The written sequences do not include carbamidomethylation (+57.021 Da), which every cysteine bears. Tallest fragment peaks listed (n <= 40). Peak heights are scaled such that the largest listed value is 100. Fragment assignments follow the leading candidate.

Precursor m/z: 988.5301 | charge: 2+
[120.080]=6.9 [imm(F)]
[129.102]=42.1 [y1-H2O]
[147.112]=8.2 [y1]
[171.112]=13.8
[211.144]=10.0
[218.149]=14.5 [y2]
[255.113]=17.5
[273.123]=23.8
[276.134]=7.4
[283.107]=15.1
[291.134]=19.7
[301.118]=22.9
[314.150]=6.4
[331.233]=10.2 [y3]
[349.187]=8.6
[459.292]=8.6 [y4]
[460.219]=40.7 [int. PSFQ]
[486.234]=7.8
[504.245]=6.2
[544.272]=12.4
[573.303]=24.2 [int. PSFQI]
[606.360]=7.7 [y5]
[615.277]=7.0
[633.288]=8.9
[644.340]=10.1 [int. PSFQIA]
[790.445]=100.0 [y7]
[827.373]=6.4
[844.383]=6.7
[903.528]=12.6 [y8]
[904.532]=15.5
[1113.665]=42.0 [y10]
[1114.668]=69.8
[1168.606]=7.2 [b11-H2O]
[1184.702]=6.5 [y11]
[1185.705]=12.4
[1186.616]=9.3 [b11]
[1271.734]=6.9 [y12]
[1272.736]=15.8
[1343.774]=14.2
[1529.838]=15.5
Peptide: (carb)-EFKGEASAPIIPSFQIAK (0.35); alternatively EFK(carb)GEASAPIIPSFQIAK (0.25)
The doubt is over which residue is modified.
Neutral mass: 1975.046 Da

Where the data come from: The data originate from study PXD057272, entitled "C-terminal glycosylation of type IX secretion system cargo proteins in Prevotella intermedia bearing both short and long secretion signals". Sample species: Prevotella intermedia ATCC 25611 = DSM 20706. Anaerobic culture 24 h; membrane, vesicle and culture fluid fractions; partial TFMS deglycosylation; SDS-PAGE into 12 gel segments, in-gel trypsin digestion; nanoLC-MS/MS on Orbitrap Fusion Lumos with FAIMS (-25/-45 V), HCD and targeted CID. Sample conditions: strain: ATCC 25611; medium: brain-heart infusion and tryptic soy broth with hemin, vitamin K and cysteine; time: 24 h growth. Protease for the digest: trypsin. Acquisition instrument: Orbitrap Fusion Lumos.